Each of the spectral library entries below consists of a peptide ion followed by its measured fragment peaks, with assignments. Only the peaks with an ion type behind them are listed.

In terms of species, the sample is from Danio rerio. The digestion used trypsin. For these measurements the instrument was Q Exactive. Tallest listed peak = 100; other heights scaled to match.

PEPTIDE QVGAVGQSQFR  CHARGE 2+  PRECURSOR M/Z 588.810
84.045 <57.3> imm Q-NH3
101.071 <63.4> a1
120.081 <37.1> imm F
158.092 <12.1> y1-NH3
175.119 <39.5> y1
200.139 <100.0> a2
210.123 <16.9> b2-H2O
211.107 <16.4> b2-NH3
228.134 <40.1> b2
268.128 <19.3> b3-NH3
338.181 <16.5> b4-H2O
339.166 <30.4> b4-NH3
537.279 <15.4> y4
579.803 <26.2> prec-H2O(2+)
722.355 <76.3> y6
821.425 <30.7> y7
949.482 <73.8> y9
Certainty: 0.99

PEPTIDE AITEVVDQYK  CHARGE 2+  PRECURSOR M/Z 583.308
84.045 <13.6> imm E-H2O
84.081 <10.0> imm K-NH3
86.097 <100.0> imm L/I
101.071 <8.7> imm Q
102.055 <9.9> imm E
129.102 <18.3> y1-H2O
130.086 <4.7> y1-NH3
136.076 <24.3> imm Y
147.113 <7.4> y1
157.133 <60.8> a2
185.128 <19.6> b2
201.123 <11.2> int(EV-CO)
203.102 <15.6> int(TE-CO)
213.086 <4.3> int(TE-H2O)
216.097 <3.7> int(DQ-CO)
229.118 <5.0> int(EV)
231.097 <19.5> int(TE)
244.092 <6.1> int(DQ)
268.165 <3.7> b3-H2O
286.176 <4.3> b3
310.176 <8.7> y2
330.165 <8.0> int(TEV)
343.162 <4.8> int(VDQ)
420.226 <3.4> y3-H2O
421.209 <5.1> y3-NH3
438.235 <6.2> y3
553.261 <12.2> y4
652.330 <12.3> y5
751.397 <15.0> y6
880.441 <5.2> y7
981.487 <10.1> y8
Certainty: 0.99

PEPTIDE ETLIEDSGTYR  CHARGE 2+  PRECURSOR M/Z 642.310
102.055 <58.3> a1
136.076 <68.2> imm Y
175.119 <31.8> y1
203.102 <27.3> a2
213.087 <80.1> b2-H2O
231.097 <61.8> b2
326.171 <50.2> b3-H2O
344.182 <16.8> b3
583.283 <63.8> y5
698.310 <47.7> y6
809.341 <15.7> y7-H2O
827.351 <100.0> y7
940.437 <48.4> y8
1053.517 <17.3> y9
Certainty: 0.99

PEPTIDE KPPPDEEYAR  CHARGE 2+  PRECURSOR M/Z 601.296
84.045 <10.2> imm E-H2O
84.081 <99.7> imm K-NH3
136.075 <18.0> imm Y
175.119 <36.6> y1
209.127 <10.3> b2-NH3
226.155 <17.4> b2
440.195 <11.5> y7(2+)
488.722 <90.1> y8(2+)
537.247 <50.4> y9(2+)
782.324 <15.4> y6
879.386 <66.3> y7
976.432 <100.0> y8
Certainty: 0.99

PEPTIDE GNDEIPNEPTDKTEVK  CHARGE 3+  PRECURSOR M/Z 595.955
129.102 <49.3> y1-H2O
130.086 <20.1> y1-NH3
147.113 <37.3> y1
155.045 <29.0> b2-NH3
172.071 <46.7> b2
246.180 <40.7> y2
270.071 <23.1> b3-NH3
287.099 <28.7> b3
341.145 <93.6> int(PNE)
399.113 <32.4> b4-NH3
416.141 <16.5> b4
442.229 <17.8> int(PTDK)
459.250 <6.9> y8(2+)
476.267 <6.7> y4
604.362 <16.6> y5
620.811 <6.6> y11-NH3(2+)
629.318 <61.8> y11(2+)
672.318 <15.2> int(PTDKTE)
820.441 <9.2> y7
917.492 <100.0> y8
1046.534 <13.3> y9
1160.575 <27.9> y10
1257.630 <11.9> y11
1258.643 <17.4> y11 13C
Certainty: 0.99

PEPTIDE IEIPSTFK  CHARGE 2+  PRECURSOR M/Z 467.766
70.066 <22.1> imm P
74.061 <3.0> imm T
84.081 <4.3> imm K-NH3
86.097 <100.0> imm L/I
102.055 <2.9> imm E
120.081 <17.2> imm F
129.102 <11.0> y1-H2O
130.086 <5.4> y1-NH3
147.113 <9.4> y1
183.149 <2.6> int(IP-CO)
211.143 <1.5> int(IP)
215.139 <27.5> a2
243.133 <27.2> b2
268.129 <4.1> int(PST-H2O)
286.139 <3.6> int(PST)
294.180 <3.8> y2
395.227 <3.4> y3
433.208 <2.6> int(PSTF)
482.263 <1.8> y4
561.304 <1.7> y5-H2O
579.312 <20.2> y5
692.402 <8.9> y6
821.435 <2.5> y7
Certainty: 0.99